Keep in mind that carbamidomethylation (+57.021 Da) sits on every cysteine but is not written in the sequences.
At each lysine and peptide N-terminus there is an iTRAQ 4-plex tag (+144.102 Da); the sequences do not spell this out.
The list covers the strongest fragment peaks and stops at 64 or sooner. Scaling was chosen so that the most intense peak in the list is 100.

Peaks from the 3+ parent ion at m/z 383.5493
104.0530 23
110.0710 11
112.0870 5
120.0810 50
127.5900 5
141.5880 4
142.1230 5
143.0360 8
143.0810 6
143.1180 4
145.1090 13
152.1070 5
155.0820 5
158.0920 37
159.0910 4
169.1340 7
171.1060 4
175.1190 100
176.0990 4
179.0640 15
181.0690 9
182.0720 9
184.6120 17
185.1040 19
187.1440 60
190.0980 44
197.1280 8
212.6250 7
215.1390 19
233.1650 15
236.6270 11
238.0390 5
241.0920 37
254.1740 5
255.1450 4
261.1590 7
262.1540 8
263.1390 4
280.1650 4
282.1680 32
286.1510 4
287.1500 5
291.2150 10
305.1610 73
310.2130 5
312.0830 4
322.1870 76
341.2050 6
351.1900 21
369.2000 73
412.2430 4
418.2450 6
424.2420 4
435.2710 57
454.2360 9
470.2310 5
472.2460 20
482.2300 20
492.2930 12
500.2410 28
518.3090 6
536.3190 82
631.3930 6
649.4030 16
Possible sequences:
1) HSMLTIFR (high, 99%)
Mods: only the fixed ones
Monoisotopic mass: 1147.6294 Da
Mass error: -2.9 ppm
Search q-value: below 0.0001
Order taken from the database: none
Labelled peaks: {"175.1190": "y1", "536.3190": "y4", "322.1870": "y2", "305.1610": "y2-NH3", "369.2000": "b2", "187.1440": "int LT-CO", "435.2710": "y3", "120.0810": "imm F", "158.0920": "y1-NH3", "282.1680": "b1", "500.2410": "b3", "104.0530": "imm M", "351.1900": "b2-H2O", "482.2300": "b3-H2O", "472.2460": "a3", "185.1040": "b2++", "215.1390": "int LT", "649.4030": "y5", "233.1650": "int IF-CO", "145.1090": "tag ion", "110.0710": "imm H", "197.1280": "int LT-H2O", "261.1590": "int IF", "418.2450": "y3-NH3", "631.3930": "y5-H2O", "341.2050": "a2", "518.3090": "y4-H2O", "112.0870": "imm R-NH3", "254.1740": "a1", "141.5880": "b1++", "176.0990": "b2-H2O++"}

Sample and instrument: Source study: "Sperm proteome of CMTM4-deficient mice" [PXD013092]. Organism: Mus musculus. The sample: material: sperm; itraq mix: Cmtm4 knockout and wild type. Proteolysis was carried out with trypsin. The data come from Q Exactive.